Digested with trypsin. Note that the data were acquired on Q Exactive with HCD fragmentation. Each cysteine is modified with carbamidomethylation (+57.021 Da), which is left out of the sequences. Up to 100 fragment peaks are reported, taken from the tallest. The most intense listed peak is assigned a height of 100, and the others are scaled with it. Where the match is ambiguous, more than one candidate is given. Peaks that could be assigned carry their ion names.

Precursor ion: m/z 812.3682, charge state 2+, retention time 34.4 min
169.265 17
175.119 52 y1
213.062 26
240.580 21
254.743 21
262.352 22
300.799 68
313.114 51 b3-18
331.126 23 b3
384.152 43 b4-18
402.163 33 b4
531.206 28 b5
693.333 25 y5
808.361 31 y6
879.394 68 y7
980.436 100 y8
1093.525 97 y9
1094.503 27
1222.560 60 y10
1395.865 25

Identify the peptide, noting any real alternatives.
ESNAELTADCETKR (secure)

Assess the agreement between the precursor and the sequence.
Error +0.8 ppm vs. calculated m/z 812.3676.

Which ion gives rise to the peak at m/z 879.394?
The m/z 879.394 peak is y7, meaning the last 7 residues (ADCETKR), charge 1+.

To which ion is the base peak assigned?
Identity of m/z 980.436: y8 - the last 8 residues (TADCETKR), charge 1+.

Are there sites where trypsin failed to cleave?
1 left uncut: after K13.